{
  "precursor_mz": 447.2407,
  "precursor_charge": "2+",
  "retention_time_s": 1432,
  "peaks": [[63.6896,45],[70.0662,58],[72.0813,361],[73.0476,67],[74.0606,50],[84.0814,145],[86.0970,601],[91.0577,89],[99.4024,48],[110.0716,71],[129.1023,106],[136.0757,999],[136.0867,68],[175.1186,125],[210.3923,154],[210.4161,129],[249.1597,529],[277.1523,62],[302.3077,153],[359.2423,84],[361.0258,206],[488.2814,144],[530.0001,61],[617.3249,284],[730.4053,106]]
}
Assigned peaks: 175.1186 [y1], 359.2423 [y3], 488.2814 [y4], 617.3249 [y5], 730.4053 [y6], 277.1523 [b2], 249.1597 [a2], 86.0970 [Imm-L/I], 136.0757 [Imm-Y]
Possible sequences:
1. YLEELAR 0.95
Molecular formula: C40H64N10O13; Calculated monoisotopic mass: 892.4654 Da; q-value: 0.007; Neutral mass: 892.467 Da

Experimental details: Organisms in this study: Hordeum vulgare and Rhizopus arrhizus. Recorded for this sample: treatment: solid-state fermentation with Rhizopus oryzae; material: brewer's spent grain. Digestion of the proteins employed trypsin. Instrument: Q Exactive HF; fragmentation: HCD.